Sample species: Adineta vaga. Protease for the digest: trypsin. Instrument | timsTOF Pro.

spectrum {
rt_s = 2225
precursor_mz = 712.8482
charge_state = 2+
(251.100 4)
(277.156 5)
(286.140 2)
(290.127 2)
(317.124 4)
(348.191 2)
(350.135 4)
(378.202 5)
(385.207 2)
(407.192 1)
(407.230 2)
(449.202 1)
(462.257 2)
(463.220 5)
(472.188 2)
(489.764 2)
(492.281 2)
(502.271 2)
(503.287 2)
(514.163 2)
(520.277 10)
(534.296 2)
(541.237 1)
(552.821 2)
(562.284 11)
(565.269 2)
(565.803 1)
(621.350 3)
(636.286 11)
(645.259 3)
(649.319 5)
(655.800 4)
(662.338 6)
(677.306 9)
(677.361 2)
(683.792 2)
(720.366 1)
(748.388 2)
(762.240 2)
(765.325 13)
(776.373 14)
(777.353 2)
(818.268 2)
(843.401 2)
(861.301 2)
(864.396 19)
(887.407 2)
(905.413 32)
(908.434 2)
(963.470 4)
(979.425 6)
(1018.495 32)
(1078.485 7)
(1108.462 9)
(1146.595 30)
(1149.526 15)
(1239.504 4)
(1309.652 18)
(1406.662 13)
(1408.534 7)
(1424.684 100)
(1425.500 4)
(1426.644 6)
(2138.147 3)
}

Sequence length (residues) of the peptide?
Number of residues: 11.

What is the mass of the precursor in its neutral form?
1423.682 Da, which is the difference m/z − 1.00728 multiplied by 2.

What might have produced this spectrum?
DYKLEVDC[+57.0215]VQR
Chance of being right: 0.99

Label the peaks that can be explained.
  1424.684 precursor
  905.413 y7
  1018.495 y8
  1146.595 y9
  1309.652 y10
  776.373 y6
  520.277 b4
  677.306 y5
  649.319 b5
  251.100 a2
  502.271 b4-H2O
  534.296 int. YKLE
  748.388 b6
  492.281 a4
  887.407 y7-H2O
  407.192 b3

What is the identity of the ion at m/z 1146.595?
Assignment for m/z 1146.595: y9, i.e. the last 9 residues (KLEVDCVQR), charge 1+.

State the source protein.
C2 domain-containing protein (EDS130_LOCUS13234, A0A814EFP3, Adineta ricciae), residues 513 to 523; number of other genes with the same peptide: 7.